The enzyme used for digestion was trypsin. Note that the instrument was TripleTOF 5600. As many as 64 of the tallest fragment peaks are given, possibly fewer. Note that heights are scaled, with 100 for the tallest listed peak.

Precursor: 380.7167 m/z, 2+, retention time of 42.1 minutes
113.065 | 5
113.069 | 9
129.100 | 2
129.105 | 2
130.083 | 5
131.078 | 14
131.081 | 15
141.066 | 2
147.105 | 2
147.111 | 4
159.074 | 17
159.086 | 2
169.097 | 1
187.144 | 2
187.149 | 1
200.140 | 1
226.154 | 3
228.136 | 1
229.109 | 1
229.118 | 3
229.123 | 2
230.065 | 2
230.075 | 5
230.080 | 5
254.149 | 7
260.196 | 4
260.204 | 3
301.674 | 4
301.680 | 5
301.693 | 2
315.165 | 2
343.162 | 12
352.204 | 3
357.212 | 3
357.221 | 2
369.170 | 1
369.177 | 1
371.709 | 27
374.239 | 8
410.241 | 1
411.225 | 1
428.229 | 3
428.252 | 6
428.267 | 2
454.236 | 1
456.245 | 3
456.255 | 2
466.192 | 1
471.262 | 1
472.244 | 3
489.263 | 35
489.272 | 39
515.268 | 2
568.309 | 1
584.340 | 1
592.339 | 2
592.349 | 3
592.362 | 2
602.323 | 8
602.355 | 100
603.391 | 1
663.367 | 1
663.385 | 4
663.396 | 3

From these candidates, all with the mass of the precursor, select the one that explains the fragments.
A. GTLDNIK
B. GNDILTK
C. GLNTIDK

GTLDNIK (A). The counts of b and y ions that match are 8 for A, 2 for B and 2 for C.

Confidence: very high, 99%
Peak assignments:
131.08	a(2)
141.07	b(2)-H2O
147.11	y(1)
159.07	b(2)
200.14	int. NI-CO
228.14	int. NI
229.12	int. LD
230.08	int. DN
254.15	b(3)-H2O
260.20	y(2)
301.68	y(5)^2
343.16	int. LDN
352.20	y(6)^2
357.21	y(3)-NH3
369.18	b(4)-H2O
371.71	precursor-H2O^2
374.24	y(3)
456.25	int. LDNI
471.26	y(4)-H2O
472.24	y(4)-NH3
489.26	y(4)
584.34	y(5)-H2O
602.36	y(5)